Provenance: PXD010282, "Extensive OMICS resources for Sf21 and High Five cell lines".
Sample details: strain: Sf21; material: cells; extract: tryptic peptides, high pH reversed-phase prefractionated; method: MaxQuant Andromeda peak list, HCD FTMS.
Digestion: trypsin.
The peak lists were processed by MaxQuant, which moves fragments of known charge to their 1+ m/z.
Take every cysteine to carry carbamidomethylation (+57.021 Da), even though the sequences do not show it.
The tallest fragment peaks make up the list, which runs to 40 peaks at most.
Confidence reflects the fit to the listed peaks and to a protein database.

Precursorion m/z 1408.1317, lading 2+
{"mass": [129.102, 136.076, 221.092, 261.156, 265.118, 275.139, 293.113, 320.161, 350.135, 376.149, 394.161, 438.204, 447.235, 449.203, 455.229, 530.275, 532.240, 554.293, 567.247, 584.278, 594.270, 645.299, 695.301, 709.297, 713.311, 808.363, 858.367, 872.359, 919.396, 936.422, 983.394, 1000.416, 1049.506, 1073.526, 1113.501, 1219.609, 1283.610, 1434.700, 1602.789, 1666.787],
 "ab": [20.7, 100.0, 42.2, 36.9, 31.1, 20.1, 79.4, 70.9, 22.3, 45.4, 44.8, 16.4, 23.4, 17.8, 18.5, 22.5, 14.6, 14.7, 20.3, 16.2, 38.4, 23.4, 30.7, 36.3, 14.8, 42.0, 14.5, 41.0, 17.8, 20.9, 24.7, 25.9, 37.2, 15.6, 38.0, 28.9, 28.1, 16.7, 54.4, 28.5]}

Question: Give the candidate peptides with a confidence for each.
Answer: YGVYETYEGSPASQGILQYDM(ox)WNK (confidence 98%)

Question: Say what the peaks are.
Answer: 261.156 y(2); 447.235 y(3); 594.270 y(4); 709.297 y(5); 872.359 y(6); 1000.416 y(7); 1113.501 y(8); 1283.610 y(10); 1666.787 y(14); 221.092 b(2); 320.161 b(3); 713.311 b(6); 129.102 y(1)-H2O; 530.275 y(4)-CH4SO; 645.299 y(5)-CH4SO; 808.363 y(6)-CH4SO; 936.422 y(7)-CH4SO; 983.394 y(7)-NH3; 1049.506 y(8)-CH4SO; 1219.609 y(10)-CH4SO; 1434.700 y(12)-CH4SO; 1602.789 y(14)-CH4SO; 695.301 b(6)-H2O; 858.367 b(7)-H2O; 265.118 internal TY; 293.113 internal YE; 350.135 internal YEG; 376.149 internal YET-H2O; 394.161 internal YET; 449.203 internal GVYE; 554.293 internal PASQGI; 136.076 immonium Y

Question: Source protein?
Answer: Ribonucleoside-diphosphate reductase (LOC118281586, A0A9R0DJZ0, Spodoptera frugiperda), residues 556 to 579 (not unique: other genes encoding it, 1).

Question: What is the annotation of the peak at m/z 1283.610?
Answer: Ion y(10) is the peak at m/z 1283.610: the last 10 residues (GILQYDMWNK), charge 1+.